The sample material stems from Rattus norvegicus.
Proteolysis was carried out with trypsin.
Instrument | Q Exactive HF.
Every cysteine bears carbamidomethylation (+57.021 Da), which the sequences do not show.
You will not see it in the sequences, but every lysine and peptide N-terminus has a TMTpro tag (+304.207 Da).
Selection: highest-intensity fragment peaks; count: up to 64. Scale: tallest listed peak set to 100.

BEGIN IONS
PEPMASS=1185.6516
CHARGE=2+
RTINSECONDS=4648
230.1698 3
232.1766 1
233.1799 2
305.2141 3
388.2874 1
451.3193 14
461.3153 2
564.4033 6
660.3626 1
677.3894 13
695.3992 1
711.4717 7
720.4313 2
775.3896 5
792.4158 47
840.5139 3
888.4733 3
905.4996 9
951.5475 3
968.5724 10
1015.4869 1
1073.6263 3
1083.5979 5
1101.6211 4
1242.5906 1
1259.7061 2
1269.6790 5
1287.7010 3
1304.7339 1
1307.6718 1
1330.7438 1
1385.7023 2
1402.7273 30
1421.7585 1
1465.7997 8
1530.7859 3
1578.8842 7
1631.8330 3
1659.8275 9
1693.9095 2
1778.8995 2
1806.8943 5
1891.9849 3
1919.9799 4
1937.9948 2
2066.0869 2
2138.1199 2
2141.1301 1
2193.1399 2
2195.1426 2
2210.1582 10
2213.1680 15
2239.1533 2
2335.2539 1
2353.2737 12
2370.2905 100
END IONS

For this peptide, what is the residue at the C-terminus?
K, that is, lysine.

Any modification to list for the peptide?
No modification to report.

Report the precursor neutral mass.
It comes to 2369.289 Da, via (m/z − 1.00728) × 2.

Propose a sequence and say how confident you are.
RTDDIPVWDQEFLK (0.99)

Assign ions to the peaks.
2370.2905,precursor
792.4158,b4
1402.7273,b9
451.3193,y1
677.3894,b3
968.5724,y5
905.4996,b5
1659.8275,b11
1465.7997,y9
1578.8842,y10
711.4717,y3
564.4033,y2
775.3896,b4-NH3
1083.5979,y6
1269.6790,y7
1806.8943,b12
1101.6211,b7
1919.9799,b13
1891.9849,y13-H2O
1073.6263,a7
1287.7010,b8
888.4733,b5-NH3
1530.7859,b10
951.5475,y5-NH3
840.5139,y4
1631.8330,a11
305.2141,whole tag
1778.8995,a12
1259.7061,a8
461.3153,b1
1693.9095,y11
1385.7023,b9-NH3
660.3626,b3-NH3

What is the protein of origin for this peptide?
S-phase kinase-associated protein 1 (Skp1, Q6PEC4), residues 81 to 94 (not unique: other genes encoding it, 1).

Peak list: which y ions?
y1, y2, y3, y4, y5, y6, y7, y9, y10 and y11.

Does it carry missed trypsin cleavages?
The chain stayed uncut after R1, which makes 1.